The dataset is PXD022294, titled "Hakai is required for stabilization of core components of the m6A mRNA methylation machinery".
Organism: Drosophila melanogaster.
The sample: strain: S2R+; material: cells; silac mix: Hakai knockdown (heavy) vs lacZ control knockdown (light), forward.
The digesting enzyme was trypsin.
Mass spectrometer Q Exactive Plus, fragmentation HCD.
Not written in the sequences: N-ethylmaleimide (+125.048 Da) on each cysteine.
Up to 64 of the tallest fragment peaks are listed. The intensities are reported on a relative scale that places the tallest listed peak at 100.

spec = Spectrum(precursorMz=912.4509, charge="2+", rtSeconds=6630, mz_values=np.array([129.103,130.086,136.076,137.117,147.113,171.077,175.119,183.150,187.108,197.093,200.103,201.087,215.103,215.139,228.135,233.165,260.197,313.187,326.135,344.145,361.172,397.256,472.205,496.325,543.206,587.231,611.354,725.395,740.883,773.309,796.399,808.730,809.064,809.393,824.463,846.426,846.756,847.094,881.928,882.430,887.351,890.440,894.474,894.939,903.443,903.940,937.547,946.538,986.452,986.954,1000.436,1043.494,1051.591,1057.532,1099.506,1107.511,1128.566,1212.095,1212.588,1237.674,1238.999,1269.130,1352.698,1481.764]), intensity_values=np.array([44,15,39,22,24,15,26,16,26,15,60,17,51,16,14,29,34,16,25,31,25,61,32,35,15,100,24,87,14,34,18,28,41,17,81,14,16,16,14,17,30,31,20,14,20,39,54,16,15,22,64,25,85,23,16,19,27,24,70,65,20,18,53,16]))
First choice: [Delta:H(2)C(2)]-TSEQDWNLVNDVHLK
Confidence: 0.85
Other candidates: n/a
Modified residues: an acetaldehyde adduct on the N-terminus
Monoisotopic mass: 1822.8850 Da
Share of listed intensity explained: 59%
Bonds covered: 13 of 14
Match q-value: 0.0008
Protein: Peroxisomal multifunctional enzyme type 2 (Mfe2, Q9VXJ0)
Location: 114-128
Observed mass: 1822.887 Da
Peak labels: 587.231: b(5) | 725.395: y(6) | 1051.591: y(9) | 824.463: y(7) | 1237.674: y(10) | 1000.436: b(8) | 397.256: y(3) | 937.547: y(8) | 1352.698: y(11) | 215.103: b(2) | 129.103: y(1)-H2O | 903.940: parent-NH3++ | 496.325: y(4) | 773.309: b(6) | 260.197: y(2) | 472.205: b(4) | 344.145: b(3) | 887.351: b(7) | 187.108: a(2) | 326.135: b(3)-H2O | 147.113: y(1) | 611.354: y(5) | 903.443: parent-H2O++ | 796.399: y(13)-H2O++ | 1099.506: b(9) | 130.086: y(1)-NH3 | 197.093: b(2)-H2O | 740.883: y(12)++ | 228.135: internal-NL